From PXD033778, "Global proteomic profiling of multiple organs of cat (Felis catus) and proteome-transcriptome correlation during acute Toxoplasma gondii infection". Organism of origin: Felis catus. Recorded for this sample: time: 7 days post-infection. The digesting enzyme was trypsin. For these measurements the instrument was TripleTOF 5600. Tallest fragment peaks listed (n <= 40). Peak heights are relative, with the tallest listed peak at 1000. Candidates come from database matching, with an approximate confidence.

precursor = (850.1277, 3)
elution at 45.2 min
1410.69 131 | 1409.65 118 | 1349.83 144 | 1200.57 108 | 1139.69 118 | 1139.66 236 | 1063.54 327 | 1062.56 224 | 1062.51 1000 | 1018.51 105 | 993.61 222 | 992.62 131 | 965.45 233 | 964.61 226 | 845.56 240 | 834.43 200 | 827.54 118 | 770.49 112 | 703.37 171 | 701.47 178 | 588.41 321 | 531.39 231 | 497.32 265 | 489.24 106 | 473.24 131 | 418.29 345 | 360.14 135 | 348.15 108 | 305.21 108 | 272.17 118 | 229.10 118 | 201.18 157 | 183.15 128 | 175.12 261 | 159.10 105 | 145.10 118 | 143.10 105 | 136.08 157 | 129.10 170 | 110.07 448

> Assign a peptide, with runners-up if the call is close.
(itraq8)-LLGLSGFFPLHPMMITNAER (prob. 0.99)

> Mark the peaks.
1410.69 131 unknown | 1409.65 118 unknown | 1349.83 144 b10 | 1200.57 108 unknown | 1139.69 118 b8 | 1139.66 236 unknown | 1063.54 327 unknown | 1062.56 224 unknown | 1062.51 1000 y9 | 1018.51 105 unknown | 993.61 222 unknown | 992.62 131 b7 | 965.45 233 y8 | 964.61 226 a7 | 845.56 240 unknown | 834.43 200 unknown | 827.54 118 b6-H2O | 770.49 112 unknown | 703.37 171 y6 | 701.47 178 b4 | 588.41 321 b3 | 531.39 231 unknown | 497.32 265 unknown | 489.24 106 y4 | 473.24 131 unknown | 418.29 345 b1 | 360.14 135 internal-PMM | 348.15 108 unknown | 305.21 108 intact tag | 272.17 118 unknown | 229.10 118 unknown | 201.18 157 unknown | 183.15 128 unknown | 175.12 261 y1 | 159.10 105 unknown | 145.10 118 unknown | 143.10 105 unknown | 136.08 157 unknown | 129.10 170 unknown | 110.07 448 imm(H)

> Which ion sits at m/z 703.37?
m/z 703.37 is due to y6, that is, the last 6 residues (ITNAER), charge 1+.

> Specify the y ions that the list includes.
y1, y4, y6, y8 and y9.